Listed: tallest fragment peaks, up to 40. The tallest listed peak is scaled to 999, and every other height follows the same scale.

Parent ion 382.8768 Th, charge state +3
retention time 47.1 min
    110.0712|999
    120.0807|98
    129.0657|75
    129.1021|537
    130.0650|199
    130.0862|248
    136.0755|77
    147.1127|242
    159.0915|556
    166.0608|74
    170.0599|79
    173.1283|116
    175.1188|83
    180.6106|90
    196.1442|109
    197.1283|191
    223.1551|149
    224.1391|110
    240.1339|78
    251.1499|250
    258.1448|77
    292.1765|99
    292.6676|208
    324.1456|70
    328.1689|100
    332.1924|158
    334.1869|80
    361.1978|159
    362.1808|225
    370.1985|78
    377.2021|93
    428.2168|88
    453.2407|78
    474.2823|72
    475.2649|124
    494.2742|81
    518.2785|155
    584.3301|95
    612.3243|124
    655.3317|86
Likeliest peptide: QLHLHWGQK
ID confidence: 99%
Modified residues: none
Calculated monoisotopic mass: 1145.6094 Da
Protein match: carbonic anhydrase (CA14, A0AAA9SVP0)
Residues: 107-115
Protein's organism: Bos taurus
Peptide ends: one end was not made by the enzyme
Assignments: 147.1127 (y1); 332.1924 (y3); 655.3317 (y5); 328.1689 (y5 2+); 453.2407 (y7 2+); 129.1021 (y1-H2O); 130.0862 (y1-NH3); 258.1448 (y2-NH3); 224.1391 (b2-H2O); 361.1978 (b3-H2O); 362.1808 (b3-NH3); 474.2823 (b4-H2O); 475.2649 (b4-NH3); 612.3243 (b5-NH3); 428.2168 (b7-NH3 2+); 377.2021 (precursor-NH3 3+); 223.1551 (int. LH-CO); 251.1499 (int. LH); 324.1456 (int. HW); 110.0712 (imm(H)); 159.0915 (imm(W))

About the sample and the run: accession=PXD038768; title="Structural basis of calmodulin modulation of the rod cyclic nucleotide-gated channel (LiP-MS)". The biological source of the sample is Bos taurus. Sample details: material: rod outer segment membranes. Digestion: trypsin. Peptides were fragmented with HCD and the spectra were recorded on Orbitrap Exploris 480.